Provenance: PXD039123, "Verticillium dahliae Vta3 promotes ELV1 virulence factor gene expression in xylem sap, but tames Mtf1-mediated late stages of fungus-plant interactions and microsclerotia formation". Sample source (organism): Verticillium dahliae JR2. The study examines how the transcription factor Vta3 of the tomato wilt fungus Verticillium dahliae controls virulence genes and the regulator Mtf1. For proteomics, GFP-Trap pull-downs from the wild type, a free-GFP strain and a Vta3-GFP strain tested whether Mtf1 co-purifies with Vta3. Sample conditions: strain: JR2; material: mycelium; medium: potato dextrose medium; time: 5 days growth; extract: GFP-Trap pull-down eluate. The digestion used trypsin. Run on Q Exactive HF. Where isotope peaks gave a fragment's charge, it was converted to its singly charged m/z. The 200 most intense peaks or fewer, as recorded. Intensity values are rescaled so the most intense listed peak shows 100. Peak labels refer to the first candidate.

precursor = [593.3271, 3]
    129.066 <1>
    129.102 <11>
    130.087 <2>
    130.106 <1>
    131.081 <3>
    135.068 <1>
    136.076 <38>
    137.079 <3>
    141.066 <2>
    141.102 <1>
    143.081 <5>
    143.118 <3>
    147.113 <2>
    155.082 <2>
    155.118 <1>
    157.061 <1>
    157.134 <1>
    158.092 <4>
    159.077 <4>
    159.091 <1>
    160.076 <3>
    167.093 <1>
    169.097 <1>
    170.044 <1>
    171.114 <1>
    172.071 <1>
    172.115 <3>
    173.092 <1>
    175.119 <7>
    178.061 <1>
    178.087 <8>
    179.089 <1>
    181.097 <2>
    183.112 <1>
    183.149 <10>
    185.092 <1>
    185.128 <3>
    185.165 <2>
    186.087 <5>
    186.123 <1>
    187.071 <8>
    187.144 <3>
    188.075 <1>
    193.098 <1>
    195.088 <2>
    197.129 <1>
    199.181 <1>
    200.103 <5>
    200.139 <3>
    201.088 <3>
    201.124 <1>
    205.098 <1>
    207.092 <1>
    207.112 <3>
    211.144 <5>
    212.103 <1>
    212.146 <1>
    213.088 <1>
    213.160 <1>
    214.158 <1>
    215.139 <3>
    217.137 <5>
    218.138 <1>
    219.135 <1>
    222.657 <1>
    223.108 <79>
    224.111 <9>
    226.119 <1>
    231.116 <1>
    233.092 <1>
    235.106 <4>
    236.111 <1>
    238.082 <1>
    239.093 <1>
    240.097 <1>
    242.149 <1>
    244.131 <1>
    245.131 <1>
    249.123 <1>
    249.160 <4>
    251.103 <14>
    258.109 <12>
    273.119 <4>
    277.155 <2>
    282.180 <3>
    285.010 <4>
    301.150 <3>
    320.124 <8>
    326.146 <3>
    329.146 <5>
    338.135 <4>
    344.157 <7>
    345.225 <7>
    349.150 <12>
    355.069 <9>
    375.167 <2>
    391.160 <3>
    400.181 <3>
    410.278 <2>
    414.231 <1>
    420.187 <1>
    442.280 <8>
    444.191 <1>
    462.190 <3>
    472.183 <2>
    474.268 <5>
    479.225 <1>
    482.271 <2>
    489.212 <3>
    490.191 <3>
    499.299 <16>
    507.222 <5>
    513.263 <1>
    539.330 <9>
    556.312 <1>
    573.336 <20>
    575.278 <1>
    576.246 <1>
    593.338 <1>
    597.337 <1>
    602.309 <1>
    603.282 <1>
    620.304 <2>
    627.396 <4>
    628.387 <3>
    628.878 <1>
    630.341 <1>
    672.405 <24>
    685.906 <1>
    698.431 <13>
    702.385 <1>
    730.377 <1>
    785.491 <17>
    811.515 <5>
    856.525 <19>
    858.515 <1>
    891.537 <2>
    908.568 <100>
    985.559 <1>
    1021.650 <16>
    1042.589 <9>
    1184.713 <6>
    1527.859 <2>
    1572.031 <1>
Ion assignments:
- 131.081: internal SA-CO
- 136.076: imm. Y
- 137.079: imm. Y 13C
- 141.066: internal SA-H2O
- 157.134: internal IA-CO
- 158.092: y1-NH3
- 159.077: internal SA
- 175.119: y1
- 183.149: internal LP-CO
- 185.128: internal IA
- 186.087: internal AN
- 200.139: internal AK
- 207.112: internal AY-CO
- 211.144: internal LP
- 212.103: internal PN
- 212.146: internal LP 13C
- 223.108: a2
- 224.111: a2 13C
- 233.092: b2-H2O
- 235.106: internal AY
- 236.111: internal AY 13C
- 249.160: internal YL-CO
- 251.103: b2
- 273.119: internal SAN
- 277.155: internal YL
- 282.180: internal PIA
- 320.124: b3-H2O
- 338.135: b3
- 344.157: internal SANA
- 349.150: internal NAY
- 391.160: b4-H2O
- 410.278: internal PIAK
- 420.187: internal ANAY
- 482.271: y4-NH3
- 499.299: y4
- 576.246: b6-H2O
- 627.396: y5
- 698.431: y6
- 811.515: y7
- 891.537: y8-NH3
- 908.568: y8
- 1021.650: y9
- 1184.713: y10
- 1527.859: y14
Shortlist:
  SYSANAYLPIAKPNLR (prob. 0.99)
PTMs: none
Formula: C81H128N22O23
Precursor error: +4.0 ppm
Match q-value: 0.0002
Measured neutral mass: 1776.959 Da
Residues whose order the peaks leave open: S1-Y2, A4-A6, P13-L15